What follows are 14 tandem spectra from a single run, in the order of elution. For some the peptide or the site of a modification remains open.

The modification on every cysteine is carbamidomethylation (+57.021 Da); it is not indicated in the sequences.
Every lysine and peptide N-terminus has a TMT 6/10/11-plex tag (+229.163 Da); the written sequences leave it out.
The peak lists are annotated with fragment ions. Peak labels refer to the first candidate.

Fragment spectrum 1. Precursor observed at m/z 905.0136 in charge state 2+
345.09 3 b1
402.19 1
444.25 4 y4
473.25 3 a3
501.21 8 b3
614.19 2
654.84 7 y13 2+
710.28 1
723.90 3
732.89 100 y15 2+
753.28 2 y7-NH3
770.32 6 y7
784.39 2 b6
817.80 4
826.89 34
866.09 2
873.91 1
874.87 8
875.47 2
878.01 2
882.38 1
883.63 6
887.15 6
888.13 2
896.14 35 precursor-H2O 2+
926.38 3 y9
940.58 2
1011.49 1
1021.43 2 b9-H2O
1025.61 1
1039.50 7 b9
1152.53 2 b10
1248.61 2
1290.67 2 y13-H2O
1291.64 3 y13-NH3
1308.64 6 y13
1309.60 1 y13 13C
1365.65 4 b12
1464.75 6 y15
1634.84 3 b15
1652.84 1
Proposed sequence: DGVP[Oxidation]GLVGVP[Oxidation]GRP[Oxidation]GVR 75%

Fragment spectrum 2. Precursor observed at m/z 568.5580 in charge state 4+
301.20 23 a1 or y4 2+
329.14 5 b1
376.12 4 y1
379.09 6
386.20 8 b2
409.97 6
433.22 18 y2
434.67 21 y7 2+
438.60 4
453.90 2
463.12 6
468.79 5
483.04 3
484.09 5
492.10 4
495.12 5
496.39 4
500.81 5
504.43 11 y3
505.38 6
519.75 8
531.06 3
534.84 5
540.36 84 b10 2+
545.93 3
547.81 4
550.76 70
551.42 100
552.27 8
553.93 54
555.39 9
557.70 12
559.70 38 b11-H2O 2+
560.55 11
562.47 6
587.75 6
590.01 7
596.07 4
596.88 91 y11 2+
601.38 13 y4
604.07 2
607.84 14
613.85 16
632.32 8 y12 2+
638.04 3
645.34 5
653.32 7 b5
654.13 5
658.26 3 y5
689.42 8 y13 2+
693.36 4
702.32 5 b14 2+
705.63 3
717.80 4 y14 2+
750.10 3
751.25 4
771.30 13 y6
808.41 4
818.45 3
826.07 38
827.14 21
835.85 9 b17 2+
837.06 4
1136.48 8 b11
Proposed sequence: VGPP[Oxidation]GPSGNAGPP[Oxidation]GPP[Oxidation]GPAGK 70%

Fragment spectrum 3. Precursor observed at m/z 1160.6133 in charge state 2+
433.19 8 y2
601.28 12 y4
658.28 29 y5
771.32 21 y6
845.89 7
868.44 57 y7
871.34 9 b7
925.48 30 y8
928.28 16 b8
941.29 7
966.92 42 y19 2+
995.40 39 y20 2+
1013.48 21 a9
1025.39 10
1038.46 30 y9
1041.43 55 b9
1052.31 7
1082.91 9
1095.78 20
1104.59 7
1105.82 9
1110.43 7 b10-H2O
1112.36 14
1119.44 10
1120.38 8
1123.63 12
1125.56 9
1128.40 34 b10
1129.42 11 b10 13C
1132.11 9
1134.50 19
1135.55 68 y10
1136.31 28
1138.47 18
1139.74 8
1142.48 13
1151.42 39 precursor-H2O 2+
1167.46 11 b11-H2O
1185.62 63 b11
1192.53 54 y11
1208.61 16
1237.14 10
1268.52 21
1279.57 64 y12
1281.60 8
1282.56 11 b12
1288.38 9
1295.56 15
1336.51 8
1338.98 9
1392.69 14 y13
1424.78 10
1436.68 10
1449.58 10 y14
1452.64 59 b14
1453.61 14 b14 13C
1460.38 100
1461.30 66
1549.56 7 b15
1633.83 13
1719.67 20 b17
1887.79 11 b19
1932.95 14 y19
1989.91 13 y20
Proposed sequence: TGP[Oxidation]P[Oxidation]GP[Oxidation]SGISGPP[Oxidation]GPP[Oxidation]GPAGK 70%

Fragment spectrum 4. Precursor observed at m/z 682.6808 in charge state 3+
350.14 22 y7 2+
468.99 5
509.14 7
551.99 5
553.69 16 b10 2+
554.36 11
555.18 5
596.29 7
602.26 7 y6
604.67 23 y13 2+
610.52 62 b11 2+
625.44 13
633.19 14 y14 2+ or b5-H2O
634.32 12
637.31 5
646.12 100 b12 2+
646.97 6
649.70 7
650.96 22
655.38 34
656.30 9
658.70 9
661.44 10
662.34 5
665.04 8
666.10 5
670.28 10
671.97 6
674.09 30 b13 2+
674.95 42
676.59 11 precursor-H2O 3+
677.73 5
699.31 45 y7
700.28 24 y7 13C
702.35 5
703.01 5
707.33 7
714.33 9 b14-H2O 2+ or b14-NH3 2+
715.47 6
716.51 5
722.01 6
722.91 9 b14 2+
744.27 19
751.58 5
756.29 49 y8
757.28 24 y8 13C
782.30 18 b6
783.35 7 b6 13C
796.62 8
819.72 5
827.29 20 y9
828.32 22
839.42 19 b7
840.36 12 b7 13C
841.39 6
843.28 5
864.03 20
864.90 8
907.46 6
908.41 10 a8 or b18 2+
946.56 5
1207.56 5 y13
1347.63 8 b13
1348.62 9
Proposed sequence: GPP[Oxidation]GPMGPP[Oxidation]GLAGPPGESGR 35%

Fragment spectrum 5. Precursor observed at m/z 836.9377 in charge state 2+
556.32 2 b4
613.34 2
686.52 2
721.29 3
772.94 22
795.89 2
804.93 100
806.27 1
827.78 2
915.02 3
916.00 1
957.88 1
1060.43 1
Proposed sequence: GVGLGP[Oxidation]GPM[Oxidation]GLM[Oxidation]GPR 10%; or GVGLGP[Oxidation]GP[Oxidation]M[Oxidation]GLMGPR 5%; or GVGLGP[Oxidation]GP[Oxidation]MGLM[Oxidation]GPR 5%; or GVGLGP[Oxidation]GPMGLM[Oxidation]GP[Oxidation]R 5%

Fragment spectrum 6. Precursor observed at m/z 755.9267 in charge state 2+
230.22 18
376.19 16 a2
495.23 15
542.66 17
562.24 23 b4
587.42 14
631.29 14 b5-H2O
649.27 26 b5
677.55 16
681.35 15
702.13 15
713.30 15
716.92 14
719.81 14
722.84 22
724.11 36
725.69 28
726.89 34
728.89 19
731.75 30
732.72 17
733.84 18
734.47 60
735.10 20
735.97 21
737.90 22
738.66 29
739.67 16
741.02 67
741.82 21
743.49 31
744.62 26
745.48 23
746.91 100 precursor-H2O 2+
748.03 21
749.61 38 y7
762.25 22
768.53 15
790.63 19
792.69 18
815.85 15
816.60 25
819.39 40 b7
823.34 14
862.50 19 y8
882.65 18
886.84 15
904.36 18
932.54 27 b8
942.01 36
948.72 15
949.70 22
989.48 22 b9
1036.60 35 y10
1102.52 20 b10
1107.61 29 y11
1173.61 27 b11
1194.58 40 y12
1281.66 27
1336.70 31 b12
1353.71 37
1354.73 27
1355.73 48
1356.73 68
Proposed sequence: SSASSLGLGLAYR 99%

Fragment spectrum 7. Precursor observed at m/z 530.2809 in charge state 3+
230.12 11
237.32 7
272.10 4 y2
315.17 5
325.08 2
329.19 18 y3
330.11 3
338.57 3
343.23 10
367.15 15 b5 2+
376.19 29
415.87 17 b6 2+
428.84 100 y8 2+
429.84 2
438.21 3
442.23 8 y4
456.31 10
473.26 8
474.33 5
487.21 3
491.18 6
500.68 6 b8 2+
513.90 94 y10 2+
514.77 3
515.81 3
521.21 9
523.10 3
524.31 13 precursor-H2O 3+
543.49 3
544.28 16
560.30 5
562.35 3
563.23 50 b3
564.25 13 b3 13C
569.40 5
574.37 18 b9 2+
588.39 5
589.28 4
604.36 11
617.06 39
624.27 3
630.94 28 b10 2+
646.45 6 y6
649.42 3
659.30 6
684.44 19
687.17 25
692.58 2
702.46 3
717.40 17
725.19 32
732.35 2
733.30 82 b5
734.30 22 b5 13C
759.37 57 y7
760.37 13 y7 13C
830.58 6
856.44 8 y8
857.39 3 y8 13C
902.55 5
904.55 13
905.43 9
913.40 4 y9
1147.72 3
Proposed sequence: EGFP[Oxidation]GPP[Oxidation]GFIGPR 90%

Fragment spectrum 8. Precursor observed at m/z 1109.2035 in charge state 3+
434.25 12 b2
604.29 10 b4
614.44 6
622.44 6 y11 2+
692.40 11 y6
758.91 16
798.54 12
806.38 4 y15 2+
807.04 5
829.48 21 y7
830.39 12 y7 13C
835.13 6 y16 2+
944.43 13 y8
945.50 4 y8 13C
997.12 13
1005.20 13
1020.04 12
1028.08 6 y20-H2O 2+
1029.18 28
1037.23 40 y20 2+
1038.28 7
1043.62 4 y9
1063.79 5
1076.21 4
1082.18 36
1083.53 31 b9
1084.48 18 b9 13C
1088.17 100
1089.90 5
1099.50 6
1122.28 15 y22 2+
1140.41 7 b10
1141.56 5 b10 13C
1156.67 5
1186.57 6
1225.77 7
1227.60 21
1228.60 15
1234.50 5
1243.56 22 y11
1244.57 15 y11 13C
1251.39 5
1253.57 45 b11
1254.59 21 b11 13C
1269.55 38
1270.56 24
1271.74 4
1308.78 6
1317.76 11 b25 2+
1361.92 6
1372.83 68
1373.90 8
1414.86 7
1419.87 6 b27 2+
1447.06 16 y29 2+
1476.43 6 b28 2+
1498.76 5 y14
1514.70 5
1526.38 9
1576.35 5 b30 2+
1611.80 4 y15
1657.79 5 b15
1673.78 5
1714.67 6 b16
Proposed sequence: GFP[Oxidation]GPP[Oxidation]GPDGLP[Oxidation]GSM[Oxidation]GP[Oxidation]PGTP[Oxidation]SVDHGFLVTR 30%; or GFP[Oxidation]GP[Oxidation]PGPDGLP[Oxidation]GSM[Oxidation]GPP[Oxidation]GTP[Oxidation]SVDHGFLVTR 25%; or GFP[Oxidation]GP[Oxidation]PGPDGLP[Oxidation]GSM[Oxidation]GP[Oxidation]P[Oxidation]GTPSVDHGFLVTR 10%

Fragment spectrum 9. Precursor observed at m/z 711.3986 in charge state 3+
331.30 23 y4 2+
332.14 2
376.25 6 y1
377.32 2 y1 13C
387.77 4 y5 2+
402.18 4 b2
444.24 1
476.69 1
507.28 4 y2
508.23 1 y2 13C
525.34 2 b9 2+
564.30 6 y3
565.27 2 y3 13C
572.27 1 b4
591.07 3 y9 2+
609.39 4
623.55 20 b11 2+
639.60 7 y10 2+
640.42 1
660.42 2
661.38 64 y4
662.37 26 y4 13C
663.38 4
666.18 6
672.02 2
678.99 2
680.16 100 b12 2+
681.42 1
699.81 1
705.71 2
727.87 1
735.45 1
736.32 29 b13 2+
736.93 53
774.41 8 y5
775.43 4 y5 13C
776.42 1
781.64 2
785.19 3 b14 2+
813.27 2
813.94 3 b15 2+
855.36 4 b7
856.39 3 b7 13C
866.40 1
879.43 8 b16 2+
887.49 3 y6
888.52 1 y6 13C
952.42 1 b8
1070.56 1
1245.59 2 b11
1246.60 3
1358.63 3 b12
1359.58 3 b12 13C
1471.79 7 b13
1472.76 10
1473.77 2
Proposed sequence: GDP[Oxidation]GP[Oxidation]P[Oxidation]GPPPVILPGMK 70%

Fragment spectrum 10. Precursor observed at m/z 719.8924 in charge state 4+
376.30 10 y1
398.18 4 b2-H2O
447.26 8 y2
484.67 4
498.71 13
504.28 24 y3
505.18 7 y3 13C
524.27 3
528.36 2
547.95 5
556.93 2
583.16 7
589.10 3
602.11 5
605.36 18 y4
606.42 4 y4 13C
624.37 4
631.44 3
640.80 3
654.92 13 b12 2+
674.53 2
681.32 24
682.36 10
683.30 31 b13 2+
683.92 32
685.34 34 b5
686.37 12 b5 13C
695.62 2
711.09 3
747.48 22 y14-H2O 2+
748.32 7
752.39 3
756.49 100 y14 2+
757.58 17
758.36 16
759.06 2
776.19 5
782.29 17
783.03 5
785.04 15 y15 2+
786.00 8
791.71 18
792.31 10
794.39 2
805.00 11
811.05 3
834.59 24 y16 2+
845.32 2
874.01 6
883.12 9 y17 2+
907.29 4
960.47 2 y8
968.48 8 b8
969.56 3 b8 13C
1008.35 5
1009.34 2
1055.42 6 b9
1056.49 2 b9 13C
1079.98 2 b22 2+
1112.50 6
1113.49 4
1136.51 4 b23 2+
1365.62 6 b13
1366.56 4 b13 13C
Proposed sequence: GEVGLP[Oxidation]GLSGPVGPP[Oxidation]GNP[Oxidation]GANGLTGAK 35%

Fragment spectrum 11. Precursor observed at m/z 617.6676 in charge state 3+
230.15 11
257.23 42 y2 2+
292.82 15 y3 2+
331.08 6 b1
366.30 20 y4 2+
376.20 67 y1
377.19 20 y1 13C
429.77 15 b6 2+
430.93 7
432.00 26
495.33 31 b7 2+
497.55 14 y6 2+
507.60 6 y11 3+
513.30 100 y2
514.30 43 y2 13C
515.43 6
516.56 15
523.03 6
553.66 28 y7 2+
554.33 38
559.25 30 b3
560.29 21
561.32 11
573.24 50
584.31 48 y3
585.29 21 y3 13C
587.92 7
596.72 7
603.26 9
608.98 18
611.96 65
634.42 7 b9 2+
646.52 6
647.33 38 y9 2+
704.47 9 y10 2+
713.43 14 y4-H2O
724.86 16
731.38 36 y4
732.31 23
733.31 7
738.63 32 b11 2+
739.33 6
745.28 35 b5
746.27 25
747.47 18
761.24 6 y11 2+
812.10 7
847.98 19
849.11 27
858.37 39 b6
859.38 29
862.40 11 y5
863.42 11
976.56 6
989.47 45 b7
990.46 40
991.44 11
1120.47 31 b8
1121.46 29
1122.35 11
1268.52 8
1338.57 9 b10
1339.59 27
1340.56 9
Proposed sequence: TLN[Deamidated]ADLMMFAHK 95%

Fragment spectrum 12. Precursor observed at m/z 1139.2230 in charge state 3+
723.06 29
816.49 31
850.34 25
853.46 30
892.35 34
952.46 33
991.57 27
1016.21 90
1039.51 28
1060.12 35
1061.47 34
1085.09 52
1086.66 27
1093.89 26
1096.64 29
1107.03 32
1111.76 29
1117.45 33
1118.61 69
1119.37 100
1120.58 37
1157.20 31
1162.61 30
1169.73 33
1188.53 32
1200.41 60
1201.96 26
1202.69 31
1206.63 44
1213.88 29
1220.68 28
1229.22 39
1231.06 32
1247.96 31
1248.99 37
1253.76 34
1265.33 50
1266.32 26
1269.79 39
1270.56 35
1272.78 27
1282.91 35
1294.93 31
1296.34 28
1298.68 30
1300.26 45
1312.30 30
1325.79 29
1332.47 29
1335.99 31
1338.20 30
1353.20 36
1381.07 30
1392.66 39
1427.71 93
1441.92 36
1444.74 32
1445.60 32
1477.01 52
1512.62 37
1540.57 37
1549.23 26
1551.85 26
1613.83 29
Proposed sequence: not identified

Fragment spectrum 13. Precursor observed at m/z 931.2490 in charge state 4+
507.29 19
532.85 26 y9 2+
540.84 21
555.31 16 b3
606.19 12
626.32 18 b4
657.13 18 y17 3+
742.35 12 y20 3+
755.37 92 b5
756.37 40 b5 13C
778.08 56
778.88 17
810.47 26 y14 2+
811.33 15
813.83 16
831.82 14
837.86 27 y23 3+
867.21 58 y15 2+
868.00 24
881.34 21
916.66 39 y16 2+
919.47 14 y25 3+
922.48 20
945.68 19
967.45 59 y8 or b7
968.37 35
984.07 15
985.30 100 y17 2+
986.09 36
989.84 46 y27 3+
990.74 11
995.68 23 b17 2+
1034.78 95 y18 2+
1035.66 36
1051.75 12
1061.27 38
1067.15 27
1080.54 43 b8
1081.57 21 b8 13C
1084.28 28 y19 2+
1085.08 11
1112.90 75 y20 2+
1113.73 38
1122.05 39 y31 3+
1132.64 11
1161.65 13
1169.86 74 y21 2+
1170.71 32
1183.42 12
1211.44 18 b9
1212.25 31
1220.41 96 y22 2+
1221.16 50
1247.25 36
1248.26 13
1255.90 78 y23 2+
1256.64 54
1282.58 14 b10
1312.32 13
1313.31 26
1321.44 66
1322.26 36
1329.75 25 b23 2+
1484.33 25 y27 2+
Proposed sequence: EPVAEPDIMATN[Deamidated]GVVHVITNVLQPPANRPQER 50%; or EPVAEPDIMATNGVVHVITNVLQPPANRPQER isolated at M+1 40%

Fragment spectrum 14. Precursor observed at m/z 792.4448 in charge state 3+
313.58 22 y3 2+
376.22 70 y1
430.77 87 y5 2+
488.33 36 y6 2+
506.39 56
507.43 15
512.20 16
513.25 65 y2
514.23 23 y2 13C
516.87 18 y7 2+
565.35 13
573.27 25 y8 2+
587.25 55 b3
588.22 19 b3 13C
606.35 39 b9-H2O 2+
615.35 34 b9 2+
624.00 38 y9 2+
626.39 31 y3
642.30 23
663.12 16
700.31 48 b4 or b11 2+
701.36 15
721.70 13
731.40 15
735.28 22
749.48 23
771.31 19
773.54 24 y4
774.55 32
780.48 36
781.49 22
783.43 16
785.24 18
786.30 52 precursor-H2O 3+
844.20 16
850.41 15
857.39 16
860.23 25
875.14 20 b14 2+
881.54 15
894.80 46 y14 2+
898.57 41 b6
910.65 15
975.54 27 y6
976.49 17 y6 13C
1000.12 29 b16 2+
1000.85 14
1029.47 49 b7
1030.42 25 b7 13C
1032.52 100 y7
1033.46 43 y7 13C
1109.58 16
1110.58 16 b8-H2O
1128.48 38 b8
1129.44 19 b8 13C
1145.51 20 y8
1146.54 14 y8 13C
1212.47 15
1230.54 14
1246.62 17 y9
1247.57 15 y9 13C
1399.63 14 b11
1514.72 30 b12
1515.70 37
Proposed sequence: IEDLPTMVTLGN[Deamidated]SFLHK isolated at M+1 90%

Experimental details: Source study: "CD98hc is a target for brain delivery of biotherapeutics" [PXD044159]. Sample source (organism): Homo sapiens. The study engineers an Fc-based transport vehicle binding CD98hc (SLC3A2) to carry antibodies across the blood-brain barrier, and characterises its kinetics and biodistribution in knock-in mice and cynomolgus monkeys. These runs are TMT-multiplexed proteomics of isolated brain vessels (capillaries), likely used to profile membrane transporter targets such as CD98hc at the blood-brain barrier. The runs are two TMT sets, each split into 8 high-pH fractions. Digestion protease: trypsin. MS2 spectra: CID, acquired on Orbitrap Fusion. Fragment tolerance: 0.5 m/z.